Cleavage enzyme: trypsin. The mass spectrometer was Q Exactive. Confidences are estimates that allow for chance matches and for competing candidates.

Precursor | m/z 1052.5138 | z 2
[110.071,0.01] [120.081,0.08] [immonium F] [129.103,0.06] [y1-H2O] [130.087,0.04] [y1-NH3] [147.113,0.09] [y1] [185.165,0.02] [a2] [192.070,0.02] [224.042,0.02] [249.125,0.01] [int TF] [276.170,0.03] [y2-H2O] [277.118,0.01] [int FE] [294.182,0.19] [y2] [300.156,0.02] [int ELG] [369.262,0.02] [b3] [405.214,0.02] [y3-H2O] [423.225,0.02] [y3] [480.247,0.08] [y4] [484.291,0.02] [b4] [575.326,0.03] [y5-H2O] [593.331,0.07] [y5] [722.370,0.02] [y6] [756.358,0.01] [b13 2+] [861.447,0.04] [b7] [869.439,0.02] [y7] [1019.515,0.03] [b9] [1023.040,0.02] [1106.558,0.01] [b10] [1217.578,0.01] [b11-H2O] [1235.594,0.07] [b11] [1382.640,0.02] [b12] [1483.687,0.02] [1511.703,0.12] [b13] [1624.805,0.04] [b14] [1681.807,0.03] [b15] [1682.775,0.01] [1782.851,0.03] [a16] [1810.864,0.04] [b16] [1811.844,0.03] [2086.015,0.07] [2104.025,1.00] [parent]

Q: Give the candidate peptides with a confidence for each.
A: VIRDTFESASEFELGEFK
Conf.: almost certain, 99%

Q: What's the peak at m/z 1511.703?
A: At m/z 1511.703: b13, corresponding to the first 13 residues (VIRDTFESASEFE), charge 1+.

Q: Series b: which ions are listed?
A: b3, b4, b7, b9, b10, b11, b12, b13, b14, b15 and b16.

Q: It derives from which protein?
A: Putative dipeptidase YtjP (ytjP, O34944), residues 358 to 375.

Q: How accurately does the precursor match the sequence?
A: Expected m/z 1052.5153; deviation -1.4 ppm.